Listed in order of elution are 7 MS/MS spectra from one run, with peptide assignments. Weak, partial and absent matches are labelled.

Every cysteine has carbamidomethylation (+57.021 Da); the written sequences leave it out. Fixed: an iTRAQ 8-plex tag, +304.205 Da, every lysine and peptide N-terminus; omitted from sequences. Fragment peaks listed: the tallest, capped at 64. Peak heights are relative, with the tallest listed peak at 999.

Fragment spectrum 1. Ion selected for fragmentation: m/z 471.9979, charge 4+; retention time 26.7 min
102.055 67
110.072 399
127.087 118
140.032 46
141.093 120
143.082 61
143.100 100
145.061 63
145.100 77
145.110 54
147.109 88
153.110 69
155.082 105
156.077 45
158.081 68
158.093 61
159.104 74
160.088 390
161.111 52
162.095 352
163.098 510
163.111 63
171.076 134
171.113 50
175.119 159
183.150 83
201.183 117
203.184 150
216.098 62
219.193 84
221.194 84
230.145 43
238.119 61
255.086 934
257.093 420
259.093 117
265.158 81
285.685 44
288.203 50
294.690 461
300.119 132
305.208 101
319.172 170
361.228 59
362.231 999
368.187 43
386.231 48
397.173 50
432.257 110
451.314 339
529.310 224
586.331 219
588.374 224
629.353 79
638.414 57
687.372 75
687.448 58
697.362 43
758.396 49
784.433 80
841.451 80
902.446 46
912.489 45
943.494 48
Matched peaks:
102.055,immonium E
158.093,y1-NH3
160.088,y3++
175.119,y1
216.098,int(SGA)
265.158,y5++
300.119,int(P[+15.9949]GE)
319.172,y3
362.231,b1
397.173,int(PP[+15.9949]GE)
432.257,y4
529.310,y5
586.331,y6
629.353,b4
687.372,y7
758.396,b5
784.433,y8
841.451,y9
902.446,b7
912.489,y10
Best match: GPP[+15.9949]GESGAAGPTGPIGSR (prob. 70%)

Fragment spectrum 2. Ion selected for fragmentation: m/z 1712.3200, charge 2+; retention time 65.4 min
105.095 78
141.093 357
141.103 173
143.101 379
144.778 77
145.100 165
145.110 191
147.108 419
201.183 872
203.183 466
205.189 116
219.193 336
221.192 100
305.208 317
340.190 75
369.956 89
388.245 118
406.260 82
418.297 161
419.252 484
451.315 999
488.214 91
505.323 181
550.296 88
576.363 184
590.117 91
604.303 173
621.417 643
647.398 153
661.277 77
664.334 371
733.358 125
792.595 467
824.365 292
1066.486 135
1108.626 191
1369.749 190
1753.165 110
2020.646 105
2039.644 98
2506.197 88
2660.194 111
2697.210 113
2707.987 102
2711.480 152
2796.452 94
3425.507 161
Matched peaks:
305.208,tag ion
419.252,b1
451.315,y1
488.214,int(PGAFD)
550.296,b2
621.417,y3
664.334,b3
824.365,b4
1066.486,b6
1108.626,y8
Best match: NMNCIEM[+15.9949]GGNPLENSGFEPGAFDGLK isolated at M+1 (prob. 70%); alternatively NMNCIEMGGNP[+15.9949]LENSGFEPGAFDGLK isolated at M+1 (prob. 15%)
Positional isomers that this scan does not fully resolve.
Source protein: Biglycan (BGN, P21810)
Residues: 184-209

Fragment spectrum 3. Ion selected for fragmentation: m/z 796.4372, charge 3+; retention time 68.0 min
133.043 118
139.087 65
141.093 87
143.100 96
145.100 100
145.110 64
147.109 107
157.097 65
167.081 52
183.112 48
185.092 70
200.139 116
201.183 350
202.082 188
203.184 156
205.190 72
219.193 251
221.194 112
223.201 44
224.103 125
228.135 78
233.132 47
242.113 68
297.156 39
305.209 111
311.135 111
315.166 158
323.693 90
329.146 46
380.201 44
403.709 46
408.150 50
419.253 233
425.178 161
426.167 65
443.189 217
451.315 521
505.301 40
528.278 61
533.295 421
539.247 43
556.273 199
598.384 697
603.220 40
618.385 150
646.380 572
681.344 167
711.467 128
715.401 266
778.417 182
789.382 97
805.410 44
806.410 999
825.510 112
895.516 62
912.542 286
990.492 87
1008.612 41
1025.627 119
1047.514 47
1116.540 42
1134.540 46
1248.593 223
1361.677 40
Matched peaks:
133.043,immonium C(cam)
157.097,int(PS-CO)
167.081,int(PS-H2O)
185.092,int(PS)
200.139,int(NL-CO)
202.082,int(SN)
224.103,int(PSG-H2O)
228.135,int(NL)
242.113,int(PSG)
297.156,int(SNI-H2O)
305.209,tag ion
315.166,int(SNI)
329.146,int(PSGS)
419.253,b1
443.189,int(PSGSN)
451.315,y1
505.301,a2
533.295,b2
556.273,int(PSGSNI)
598.384,y2
618.385,a3
646.380,b3
711.467,y3
778.417,a4
789.382,b4-NH3
806.410,b4
825.510,y4
895.516,y5-NH3
912.542,y5
990.492,b6
1025.627,y6
1047.514,b7
1116.540,b8-H2O
1134.540,b8
1248.593,b9
1361.677,b10
Best match: NNLCPSGSNIISNLFK isolated at M+1 (prob. 99%)
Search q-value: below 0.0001
Source protein: CD81 antigen (CD81, P60033)
Residues: 172-187
Stretches of unproven order: P5-S6

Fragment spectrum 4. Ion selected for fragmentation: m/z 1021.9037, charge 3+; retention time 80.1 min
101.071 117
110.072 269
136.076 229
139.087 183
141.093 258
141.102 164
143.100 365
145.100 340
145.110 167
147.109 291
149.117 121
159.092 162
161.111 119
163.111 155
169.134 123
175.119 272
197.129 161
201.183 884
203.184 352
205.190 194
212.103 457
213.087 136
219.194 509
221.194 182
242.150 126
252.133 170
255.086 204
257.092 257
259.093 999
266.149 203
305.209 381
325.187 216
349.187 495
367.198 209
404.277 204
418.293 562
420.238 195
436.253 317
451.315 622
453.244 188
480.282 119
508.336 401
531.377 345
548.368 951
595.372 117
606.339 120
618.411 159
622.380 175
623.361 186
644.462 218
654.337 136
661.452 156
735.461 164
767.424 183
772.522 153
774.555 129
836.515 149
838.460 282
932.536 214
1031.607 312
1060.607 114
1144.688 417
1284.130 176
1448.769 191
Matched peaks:
101.071,immonium Q
159.092,immonium W
266.149,int(PPA)
305.209,tag ion
367.198,int(PPAT)
418.293,b1
451.315,y1
480.282,int(PPATI)
508.336,y2
531.377,b2
622.380,y3
644.462,b3
735.461,y4
772.522,b4
836.515,y5
1060.607,b6
1448.769,b10
Best match: LLLQCQVSSDPPATIIWTLNGK isolated at M+1 (prob. 40%)

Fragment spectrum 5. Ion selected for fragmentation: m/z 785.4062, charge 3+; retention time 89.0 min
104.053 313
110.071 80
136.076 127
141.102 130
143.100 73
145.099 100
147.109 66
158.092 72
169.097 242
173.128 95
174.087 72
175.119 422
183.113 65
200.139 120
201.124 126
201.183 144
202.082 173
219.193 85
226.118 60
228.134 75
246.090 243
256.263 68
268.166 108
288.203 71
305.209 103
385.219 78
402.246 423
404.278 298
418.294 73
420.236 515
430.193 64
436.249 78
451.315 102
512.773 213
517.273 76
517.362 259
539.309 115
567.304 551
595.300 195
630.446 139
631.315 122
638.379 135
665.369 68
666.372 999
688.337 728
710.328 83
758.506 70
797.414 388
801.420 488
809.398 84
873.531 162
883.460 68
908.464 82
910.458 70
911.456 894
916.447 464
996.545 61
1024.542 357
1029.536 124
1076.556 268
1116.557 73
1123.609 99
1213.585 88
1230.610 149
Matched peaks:
104.053,immonium M
158.092,y1-NH3
173.128,int(SL-CO)
174.087,int(NS-CO)
175.119,y1
183.113,int(SL-H2O)
200.139,int(NL-CO)
201.124,int(SL)
202.082,int(NS)
228.134,int(NL)
246.090,int(MN)
288.203,y2
385.219,y3-NH3
402.246,y3
420.236,b1
430.193,int(NSLD)
517.273,y4
539.309,a2
567.304,b2
631.315,y5
638.379,a3
666.372,b3
688.337,y6
797.414,b4
801.420,y7
883.460,a5
911.456,b5
916.447,y8
996.545,a6
1024.542,b6
1029.536,y9
1116.557,y10
1123.609,b7
1213.585,y11-NH3
1230.610,y11
Best match: DFVMNLVNSLDIGNDNIR isolated at M+1 (prob. 99%)
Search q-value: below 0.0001
Source protein: Collagen alpha-3(VI) chain (COL6A3, P12111)
Residues: 660-677
Stretches of unproven order: none

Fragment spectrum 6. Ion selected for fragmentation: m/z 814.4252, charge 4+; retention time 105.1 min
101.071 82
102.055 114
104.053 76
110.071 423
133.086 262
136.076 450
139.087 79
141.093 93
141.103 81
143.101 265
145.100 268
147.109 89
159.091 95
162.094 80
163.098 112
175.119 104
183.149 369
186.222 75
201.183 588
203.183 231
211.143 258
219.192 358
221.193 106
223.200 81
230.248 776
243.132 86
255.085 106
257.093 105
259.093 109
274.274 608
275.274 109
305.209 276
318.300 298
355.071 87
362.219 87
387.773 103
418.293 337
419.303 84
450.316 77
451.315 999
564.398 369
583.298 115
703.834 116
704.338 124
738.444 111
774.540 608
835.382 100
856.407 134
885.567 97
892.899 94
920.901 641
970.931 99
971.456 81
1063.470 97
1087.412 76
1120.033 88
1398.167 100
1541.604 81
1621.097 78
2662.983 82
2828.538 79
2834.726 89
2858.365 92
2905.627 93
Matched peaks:
102.055,immonium E
104.053,immonium M
110.071,immonium H
136.076,immonium Y
305.209,tag ion
387.773,y4++
451.315,y1
564.398,y2
583.298,b2
703.834,b10++
704.338,b10++ iso1
774.540,y4
856.407,b5
885.567,y5-H2O
920.901,b14++
1063.470,b17++
Best match: YDAMALGNHEFDN[+0.9840]GVEGLIEPLLK (prob. 50%); alternatively YDAMALGN[+0.9840]HEFDNGVEGLIEPLLK (prob. 35%)
Positional isomers that this scan does not fully resolve.
Source protein: 5'-nucleotidase (NT5E, P21589)
Residues: 110-133

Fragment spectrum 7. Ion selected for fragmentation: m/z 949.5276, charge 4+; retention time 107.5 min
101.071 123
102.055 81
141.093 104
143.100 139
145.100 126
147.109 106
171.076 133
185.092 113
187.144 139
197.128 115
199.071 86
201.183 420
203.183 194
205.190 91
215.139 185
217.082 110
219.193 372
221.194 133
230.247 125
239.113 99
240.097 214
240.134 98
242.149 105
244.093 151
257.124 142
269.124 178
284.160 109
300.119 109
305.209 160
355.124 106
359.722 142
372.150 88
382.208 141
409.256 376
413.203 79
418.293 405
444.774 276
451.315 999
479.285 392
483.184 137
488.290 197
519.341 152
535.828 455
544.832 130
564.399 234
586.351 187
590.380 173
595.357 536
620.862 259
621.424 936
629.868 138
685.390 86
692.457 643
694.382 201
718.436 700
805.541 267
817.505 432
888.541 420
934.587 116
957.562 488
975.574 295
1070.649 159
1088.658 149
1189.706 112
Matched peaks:
101.071,immonium Q
102.055,immonium E
187.144,int(LT-CO)
197.128,int(LT-H2O)
199.071,int(SE-H2O)
215.139,int(LT)
217.082,int(SE)
242.149,int(IQ)
244.093,int(QD)
257.124,int(QQ)
305.209,tag ion
372.150,int(QQD)
418.293,b1
451.315,y1
519.341,b2
564.399,y2
590.380,b3
621.424,y3
692.457,y4
718.436,b4
805.541,y5
817.505,b5
888.541,b6
934.587,y6
957.562,b7-H2O
975.574,b7
1070.649,b8-H2O
1088.658,b8
1189.706,b9
Best match: LTAQVASLTSELTTLNATIQQQDQELAGLK isolated at M+1 (prob. 75%); alternatively LTAQVASLTSELTTLN[+0.9840]ATIQQQDQELAGLK (prob. 10%)
The 1 Da shift has two readings: isotope or deamidation.
Source protein: Nuclear mitotic apparatus protein 1 (NUMA1, Q14980)
Residues: 496-525

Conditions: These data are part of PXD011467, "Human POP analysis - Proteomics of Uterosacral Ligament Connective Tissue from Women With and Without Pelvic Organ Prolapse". Biological source: Homo sapiens. The study looks for proteins that differ in uterosacral ligament connective tissue between women with pelvic organ prolapse and control women. Tissue from four prolapse patients and four controls was labelled with iTRAQ, and the labelled samples were pooled and analysed together; candidates were checked by western blot. Experimental condition: material: uterosacral ligament connective tissue. Protease: trypsin. Measurements were performed with Q Exactive as the instrument.